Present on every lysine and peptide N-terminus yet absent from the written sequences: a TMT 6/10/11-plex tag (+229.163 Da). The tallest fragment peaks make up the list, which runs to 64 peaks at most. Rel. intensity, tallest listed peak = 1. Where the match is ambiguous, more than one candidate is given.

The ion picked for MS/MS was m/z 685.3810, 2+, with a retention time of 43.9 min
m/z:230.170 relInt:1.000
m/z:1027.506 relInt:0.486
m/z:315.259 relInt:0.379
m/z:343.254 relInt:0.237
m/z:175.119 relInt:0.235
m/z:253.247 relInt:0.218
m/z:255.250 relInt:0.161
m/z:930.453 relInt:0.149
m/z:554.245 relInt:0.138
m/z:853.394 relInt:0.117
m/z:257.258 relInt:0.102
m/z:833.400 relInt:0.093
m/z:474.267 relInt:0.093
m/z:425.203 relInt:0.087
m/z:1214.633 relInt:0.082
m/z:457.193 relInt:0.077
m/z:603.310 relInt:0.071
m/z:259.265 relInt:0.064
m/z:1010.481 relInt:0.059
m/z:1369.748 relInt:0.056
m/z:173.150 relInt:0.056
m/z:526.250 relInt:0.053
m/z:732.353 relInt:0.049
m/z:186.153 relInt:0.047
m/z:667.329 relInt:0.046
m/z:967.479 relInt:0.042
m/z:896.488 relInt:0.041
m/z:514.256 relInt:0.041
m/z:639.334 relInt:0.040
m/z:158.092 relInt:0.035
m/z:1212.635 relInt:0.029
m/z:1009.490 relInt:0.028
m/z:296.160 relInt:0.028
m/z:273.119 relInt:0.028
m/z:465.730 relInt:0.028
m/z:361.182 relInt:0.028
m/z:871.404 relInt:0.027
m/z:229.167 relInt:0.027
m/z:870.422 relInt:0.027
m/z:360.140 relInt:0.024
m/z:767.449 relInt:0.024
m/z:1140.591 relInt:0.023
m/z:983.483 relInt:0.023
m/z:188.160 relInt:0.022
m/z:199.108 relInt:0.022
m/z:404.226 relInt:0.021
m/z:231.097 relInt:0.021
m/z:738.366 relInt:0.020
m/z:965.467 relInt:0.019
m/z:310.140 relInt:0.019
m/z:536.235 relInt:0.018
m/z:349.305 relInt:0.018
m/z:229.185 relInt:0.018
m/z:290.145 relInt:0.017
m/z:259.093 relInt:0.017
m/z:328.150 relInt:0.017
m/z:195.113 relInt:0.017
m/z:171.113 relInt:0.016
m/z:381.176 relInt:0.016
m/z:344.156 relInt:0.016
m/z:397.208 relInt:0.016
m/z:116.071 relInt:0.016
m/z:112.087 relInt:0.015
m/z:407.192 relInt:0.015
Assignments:
  112.087 Imm-R-NH3
  158.092 y1-NH3
  171.113 int PT-CO
  175.119 y1
  195.113 int PP
  199.108 int PT
  230.170 tag ion
  231.097 int TE
  259.093 int EE
  273.119 y2-NH3
  290.145 y2
  296.160 int PPT
  310.140 int PTE-H2O
  315.259 a1
  328.150 int PTE
  343.254 b1
  344.156 y3-NH3
  360.140 int TEE
  361.182 y3
  425.203 int PPTE
  457.193 int PTEE
  465.730 y8^2
  474.267 y4
  514.256 y9^2
  554.245 int PPTEE
  603.310 y5
  667.329 int PPTEEI
  732.353 y6
  767.449 b5
  833.400 y7
  896.488 b6
  930.453 y8
  1009.490 y9-H2O
  1010.481 y9-NH3
  1027.506 y9
  1369.748 precursor
Suggested sequence: IPPTEEIADR (prob. 99%)
PTMs: only the fixed ones
Explained intensity: 74%
Bond coverage: 9 of 9

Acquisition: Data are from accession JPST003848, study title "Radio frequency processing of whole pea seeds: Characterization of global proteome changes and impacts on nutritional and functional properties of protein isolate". The biological material was derived from Lathyrus oleraceus subsp. oleraceus. The sample: material: seed protein isolate. The proteins had been digested by trypsin. Acquired on Q Exactive.